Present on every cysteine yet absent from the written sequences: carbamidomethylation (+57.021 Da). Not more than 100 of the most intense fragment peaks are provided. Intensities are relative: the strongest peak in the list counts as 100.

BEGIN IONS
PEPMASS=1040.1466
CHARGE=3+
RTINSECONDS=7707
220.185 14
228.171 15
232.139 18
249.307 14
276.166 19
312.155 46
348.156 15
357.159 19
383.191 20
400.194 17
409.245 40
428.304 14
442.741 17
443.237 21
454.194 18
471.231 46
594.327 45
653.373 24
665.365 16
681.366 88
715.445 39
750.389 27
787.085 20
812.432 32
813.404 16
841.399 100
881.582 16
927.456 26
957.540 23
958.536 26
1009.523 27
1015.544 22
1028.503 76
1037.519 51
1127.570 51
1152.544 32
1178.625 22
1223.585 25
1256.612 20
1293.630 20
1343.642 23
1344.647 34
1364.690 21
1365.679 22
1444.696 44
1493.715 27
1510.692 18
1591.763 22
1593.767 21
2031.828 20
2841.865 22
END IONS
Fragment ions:
- 409.245: y3
- 594.327: y5
- 665.365: y6
- 812.432: y7
- 927.456: y8
- 1028.503: y9
- 1127.570: y10
- 1256.612: y11
- 1343.642: y12
- 1444.696: y13
- 1591.763: y14
- 400.194: b3
- 471.231: b4
- 681.366: b6
- 841.399: b7
- 1037.519: b9
- 1152.544: b10
- 1223.585: b11
- 228.171: y2-H2O
- 443.237: a4
- 653.373: a6
- 813.404: a7
- 1009.523: a9
- 312.155: internal PVD
- 357.159: internal CPV
- 383.191: internal PVDA
- 1344.647: y12 iso1
Sequences that fit: {"RDQAPICPVDASGCFTSEVTDFAGQYVK": 0.99}
Chemical formula: C134H204N36O46S2
Calculated monoisotopic mass: 3117.4172 Da
Precursor error: +0.3 ppm
Explained intensity: 66%
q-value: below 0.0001

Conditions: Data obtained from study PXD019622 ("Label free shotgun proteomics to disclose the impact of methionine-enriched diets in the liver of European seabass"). Taxon: Dicentrarchus labrax. Digestion was done with trypsin. Spectra were acquired on Q Exactive.